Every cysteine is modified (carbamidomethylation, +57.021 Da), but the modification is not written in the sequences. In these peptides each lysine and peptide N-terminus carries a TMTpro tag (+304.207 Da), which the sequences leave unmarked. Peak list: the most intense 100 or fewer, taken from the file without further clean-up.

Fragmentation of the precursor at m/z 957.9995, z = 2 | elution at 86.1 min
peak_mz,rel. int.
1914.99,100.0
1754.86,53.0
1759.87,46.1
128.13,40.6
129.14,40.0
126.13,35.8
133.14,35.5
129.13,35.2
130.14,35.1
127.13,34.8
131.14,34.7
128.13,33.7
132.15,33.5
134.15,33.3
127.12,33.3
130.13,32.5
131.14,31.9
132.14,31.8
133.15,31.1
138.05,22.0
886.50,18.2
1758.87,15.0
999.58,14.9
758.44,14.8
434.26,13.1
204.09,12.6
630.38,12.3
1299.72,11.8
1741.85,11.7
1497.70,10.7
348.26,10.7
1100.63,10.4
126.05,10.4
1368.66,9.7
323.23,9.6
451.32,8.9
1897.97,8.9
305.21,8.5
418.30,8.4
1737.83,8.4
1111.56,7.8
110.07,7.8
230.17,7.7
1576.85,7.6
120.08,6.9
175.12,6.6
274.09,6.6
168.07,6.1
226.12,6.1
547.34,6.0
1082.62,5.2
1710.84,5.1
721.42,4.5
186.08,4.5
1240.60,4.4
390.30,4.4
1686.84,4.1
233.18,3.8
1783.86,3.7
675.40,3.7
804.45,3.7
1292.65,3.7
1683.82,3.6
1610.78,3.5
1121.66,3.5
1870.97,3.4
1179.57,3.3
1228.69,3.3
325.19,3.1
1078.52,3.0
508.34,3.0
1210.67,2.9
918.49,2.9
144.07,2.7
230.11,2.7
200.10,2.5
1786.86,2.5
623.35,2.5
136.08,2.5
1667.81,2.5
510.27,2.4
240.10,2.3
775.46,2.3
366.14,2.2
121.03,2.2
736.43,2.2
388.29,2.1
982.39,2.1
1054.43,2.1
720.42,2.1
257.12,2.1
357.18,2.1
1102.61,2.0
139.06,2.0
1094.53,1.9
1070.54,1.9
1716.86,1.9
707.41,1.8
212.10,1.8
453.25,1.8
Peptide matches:
1. LEQENCTLLTSFR | 90%
Modified residues: only the fixed ones; Molecular formula: C76[13C]7H136N20[15N]2O27S; Intensity explained: 62%; Backbone bonds with an ion: 10 of 12; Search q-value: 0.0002; Organism: Rattus norvegicus; Precursor neutral mass: 1913.984 Da; Stretches of unproven order: T10-F12
Assignments: 120.08 immonium F, 126.13 reporter, 127.12 reporter, 127.13 reporter, 128.13 reporter, 128.13 reporter, 129.13 reporter, 129.14 reporter, 130.13 reporter, 130.14 reporter, 131.14 reporter, 131.14 reporter, 132.14 reporter, 132.15 reporter, 133.14 reporter, 133.15 reporter, 134.15 reporter, 175.12 y1, 305.21 tag ion, 390.30 a1, 418.30 b1, 510.27 y4, 547.34 b2, 623.35 y5, 675.40 b3, 736.43 y6, 804.45 b4, 918.49 b5, 1078.52 b6, 1094.53 y9-NH3, 1111.56 y9, 1179.57 b7, 1240.60 y10, 1292.65 b8, 1368.66 y11, 1497.70 y12, 1914.99 parent

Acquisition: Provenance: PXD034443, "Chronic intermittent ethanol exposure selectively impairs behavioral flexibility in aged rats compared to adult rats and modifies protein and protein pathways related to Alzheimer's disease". This one is from Rattus norvegicus. Conditions of this sample: material: hippocampus; time: young adult (8 weeks old at start); tmt mix: ethanol gavage and water gavage rats; fraction: 1. Peptides were produced with trypsin as the protease. Source instrument: Q Exactive HF.